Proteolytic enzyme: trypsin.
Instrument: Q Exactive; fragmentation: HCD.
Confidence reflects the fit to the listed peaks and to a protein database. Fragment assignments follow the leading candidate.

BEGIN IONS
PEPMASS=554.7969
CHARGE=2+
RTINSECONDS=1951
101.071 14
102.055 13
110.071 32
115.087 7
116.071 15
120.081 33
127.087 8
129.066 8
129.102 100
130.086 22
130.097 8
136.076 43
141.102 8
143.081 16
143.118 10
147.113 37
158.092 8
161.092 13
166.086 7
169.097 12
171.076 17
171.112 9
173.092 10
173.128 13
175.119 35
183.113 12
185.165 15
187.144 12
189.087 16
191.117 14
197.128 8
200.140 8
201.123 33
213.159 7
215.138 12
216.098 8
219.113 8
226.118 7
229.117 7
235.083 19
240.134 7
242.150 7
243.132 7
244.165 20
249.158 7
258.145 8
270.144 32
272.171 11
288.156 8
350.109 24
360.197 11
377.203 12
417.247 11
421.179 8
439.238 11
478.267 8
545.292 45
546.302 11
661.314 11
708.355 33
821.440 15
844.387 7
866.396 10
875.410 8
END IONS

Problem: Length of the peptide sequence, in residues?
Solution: It has 10 residues.

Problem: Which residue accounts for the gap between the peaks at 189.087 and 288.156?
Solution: Gap: 99.069 | Match: valine (V) | Residue mass: 99.068

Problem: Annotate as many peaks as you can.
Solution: y1 +K at 147.11, y3 +TE at 377.20, y5 +PA at 545.29, y6 +Y at 708.36, y7 +I at 821.44, b2 +ST at 189.09, b3 +V at 288.16, y1-H2O at 129.10, y1-NH3 at 130.09, y2-H2O at 258.15, b2-H2O at 171.08, b3-H2O at 270.14, a2 at 161.09, imm E at 102.06, imm Y at 136.08

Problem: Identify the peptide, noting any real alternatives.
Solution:
1. STVIYPATEK 99%

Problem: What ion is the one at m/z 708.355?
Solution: The ion at m/z 708.355 is y6, corresponding to the last 6 residues (YPATEK), charge 1+.

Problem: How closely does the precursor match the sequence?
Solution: The mass error is -1.8 ppm, as the calculated m/z is 554.7979.

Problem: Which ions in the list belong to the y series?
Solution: y1, y3, y5, y6 and y7.